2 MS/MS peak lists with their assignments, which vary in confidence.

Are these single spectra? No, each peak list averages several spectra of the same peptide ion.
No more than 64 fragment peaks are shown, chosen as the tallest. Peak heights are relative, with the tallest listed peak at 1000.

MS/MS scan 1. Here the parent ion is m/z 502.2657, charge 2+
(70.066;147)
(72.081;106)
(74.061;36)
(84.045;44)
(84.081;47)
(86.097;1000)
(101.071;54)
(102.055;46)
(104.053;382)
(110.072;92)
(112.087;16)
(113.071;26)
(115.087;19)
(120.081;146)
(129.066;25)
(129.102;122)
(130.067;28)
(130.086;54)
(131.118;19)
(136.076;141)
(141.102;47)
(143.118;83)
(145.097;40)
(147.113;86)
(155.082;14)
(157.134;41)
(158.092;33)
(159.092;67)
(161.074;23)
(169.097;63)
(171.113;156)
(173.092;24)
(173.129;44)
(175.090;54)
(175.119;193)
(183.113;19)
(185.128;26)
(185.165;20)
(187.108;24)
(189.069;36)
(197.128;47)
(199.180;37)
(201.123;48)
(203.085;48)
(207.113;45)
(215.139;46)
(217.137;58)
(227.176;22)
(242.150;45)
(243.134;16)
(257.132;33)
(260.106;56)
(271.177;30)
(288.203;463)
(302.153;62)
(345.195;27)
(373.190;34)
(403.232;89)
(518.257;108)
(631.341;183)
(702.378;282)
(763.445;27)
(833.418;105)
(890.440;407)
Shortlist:
#1 IGMAIDDLR	0.99
Marked peaks:
- 86.10: immonium L/I
- 104.05: immonium M
- 112.09: immonium R-NH3
- 143.12: a2
- 157.13: int(AI-CO)
- 158.09: y1-NH3
- 161.07: int(GM-CO)
- 171.11: b2
- 175.09: int(MA-CO)
- 175.12: y1
- 185.13: int(AI)
- 189.07: int(GM)
- 203.09: int(MA)
- 260.11: int(GMA)
- 271.18: y2-NH3
- 288.20: y2
- 302.15: b3
- 345.20: a4
- 373.19: b4
- 403.23: y3
- 518.26: y4
- 631.34: y5
- 702.38: y6
- 833.42: y7
- 890.44: y8

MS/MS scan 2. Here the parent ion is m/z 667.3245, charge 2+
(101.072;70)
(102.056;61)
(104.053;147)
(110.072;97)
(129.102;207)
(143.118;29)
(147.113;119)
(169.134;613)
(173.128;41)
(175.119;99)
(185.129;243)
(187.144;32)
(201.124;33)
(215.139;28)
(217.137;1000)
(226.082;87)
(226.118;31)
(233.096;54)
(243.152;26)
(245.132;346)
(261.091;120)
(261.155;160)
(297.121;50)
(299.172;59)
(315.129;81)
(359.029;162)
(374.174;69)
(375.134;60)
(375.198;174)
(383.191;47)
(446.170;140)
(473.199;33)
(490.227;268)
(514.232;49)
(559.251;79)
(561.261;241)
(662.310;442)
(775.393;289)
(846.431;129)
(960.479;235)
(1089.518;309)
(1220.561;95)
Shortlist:
#1 IMENALTAN[Deamidated]NNK	0.75
#2 IMENALTANN[Deamidated]NK	0.20
Marked peaks, assuming the first:
- 102.06: immonium E
- 104.05: immonium M
- 129.10: y1-H2O
- 147.11: y1
- 185.13: int(AL)
- 187.14: int(LT-CO)
- 215.14: int(LT)
- 217.14: a2
- 233.10: int(ME-CO)
- 245.13: b2
- 261.09: int(ME)
- 261.16: y2
- 297.12: int(ENA-H2O)
- 299.17: int(NAL)
- 315.13: int(ENA)
- 374.17: b3
- 375.13: int(MEN)
- 375.20: y3
- 446.17: int(MENA)
- 473.20: y4-NH3
- 490.23: y4
- 559.25: b5
- 561.26: y5
- 662.31: y6
- 775.39: y7
- 846.43: y8
- 960.48: y9
- 1089.52: y10
- 1220.56: y11

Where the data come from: Source organism: Escherichia coli. Tandem mass spectra were obtained by HCD.